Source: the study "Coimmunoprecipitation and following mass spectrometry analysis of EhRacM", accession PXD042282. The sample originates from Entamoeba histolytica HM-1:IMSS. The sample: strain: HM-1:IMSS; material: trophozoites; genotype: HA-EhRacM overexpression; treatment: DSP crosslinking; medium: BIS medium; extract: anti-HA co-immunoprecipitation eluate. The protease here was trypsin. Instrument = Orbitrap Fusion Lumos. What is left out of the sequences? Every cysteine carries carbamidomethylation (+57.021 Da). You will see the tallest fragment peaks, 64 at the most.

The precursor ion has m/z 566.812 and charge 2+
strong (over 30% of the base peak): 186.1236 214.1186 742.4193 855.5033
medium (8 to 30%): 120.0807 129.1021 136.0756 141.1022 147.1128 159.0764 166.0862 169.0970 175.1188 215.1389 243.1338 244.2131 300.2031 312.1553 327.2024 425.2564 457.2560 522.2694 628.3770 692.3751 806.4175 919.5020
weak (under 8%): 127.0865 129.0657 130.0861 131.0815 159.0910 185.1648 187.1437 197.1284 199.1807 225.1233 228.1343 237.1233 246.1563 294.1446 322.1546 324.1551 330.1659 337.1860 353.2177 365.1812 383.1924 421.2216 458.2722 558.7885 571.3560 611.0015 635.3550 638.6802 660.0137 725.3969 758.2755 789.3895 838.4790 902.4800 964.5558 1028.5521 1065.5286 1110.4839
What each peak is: 175.1188 (y1), 186.1236 (a2), 214.1186 (b2), 322.1546 (y2), 327.2024 (b3), 421.2216 (y3), 458.2722 (y4-CH4SO), 522.2694 (y4), 571.3560 (y5-CH4SO), 628.3770 (y6-CH4SO), 635.3550 (y5), 692.3751 (y6), 742.4193 (y7-CH4SO), 789.3895 (y7-NH3), 806.4175 (y7), 855.5033 (y8-CH4SO), 902.4800 (y8-NH3), 919.5020 (y8)
Peptide matches:
1. NVLNGITVM(+15.99)R [99%]
Mods: oxidation on M9; Elemental formula: C47H85N15O15S; Matched intensity: 55%; Protein: Gal/GalNAc lectin heavy subunit, putative (EHI_046650, C4M7A1); Residues: 274-283; Species: Entamoeba histolytica; Observed mass: 1131.609 Da; Residues whose order the peaks leave open: N1-V2